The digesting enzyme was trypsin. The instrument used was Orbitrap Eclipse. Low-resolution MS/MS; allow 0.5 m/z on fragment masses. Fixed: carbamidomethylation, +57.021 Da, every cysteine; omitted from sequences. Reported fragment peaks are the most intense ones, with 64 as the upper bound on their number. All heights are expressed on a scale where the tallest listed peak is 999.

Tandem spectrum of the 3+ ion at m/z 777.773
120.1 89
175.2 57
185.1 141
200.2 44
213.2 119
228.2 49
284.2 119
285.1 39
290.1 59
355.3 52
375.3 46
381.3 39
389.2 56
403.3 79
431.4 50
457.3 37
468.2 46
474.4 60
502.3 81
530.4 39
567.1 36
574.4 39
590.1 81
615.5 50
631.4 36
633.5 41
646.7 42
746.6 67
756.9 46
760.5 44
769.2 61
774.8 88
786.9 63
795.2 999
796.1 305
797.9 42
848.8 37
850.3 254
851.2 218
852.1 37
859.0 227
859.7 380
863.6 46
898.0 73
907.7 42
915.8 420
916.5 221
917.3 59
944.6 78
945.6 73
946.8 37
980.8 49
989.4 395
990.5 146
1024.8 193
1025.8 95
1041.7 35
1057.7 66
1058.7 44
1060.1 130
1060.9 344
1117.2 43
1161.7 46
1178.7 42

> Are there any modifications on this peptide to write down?
No.

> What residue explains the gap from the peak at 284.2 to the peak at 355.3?
The gap amounts to 71.1; the matching residue is alanine (A) at residue mass 71.0.

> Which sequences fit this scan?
{"VLAAFIQPSLLPTTSSSSSLRR": "99%"}

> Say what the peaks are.
120.1,Imm-F
175.2,y1+
185.1,a2+
213.2,b2+
284.2,b3+
355.3,b4+
502.3,b5+
590.1,y11++
615.5,b6+
646.7,y12++
746.6,y14++
795.2,y15++
850.3,y16-H2O++ or y16-NH3++
859.0,y16++
915.8,y17++
944.6,b19++
989.4,y18++
1024.8,y19++
1060.1,y20++
1178.7,y11+

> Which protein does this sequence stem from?
Leucine rich repeat protein (TGME49_313370, A0A125YQX7), residues 204 to 225.

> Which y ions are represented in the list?
y1, y11, y12, y14, y15, y16, y17, y18, y19 and y20.

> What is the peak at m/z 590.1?
The identity of the m/z 590.1 peak is y11++: the last 11 residues (PTTSSSSSLRR), charge 2+.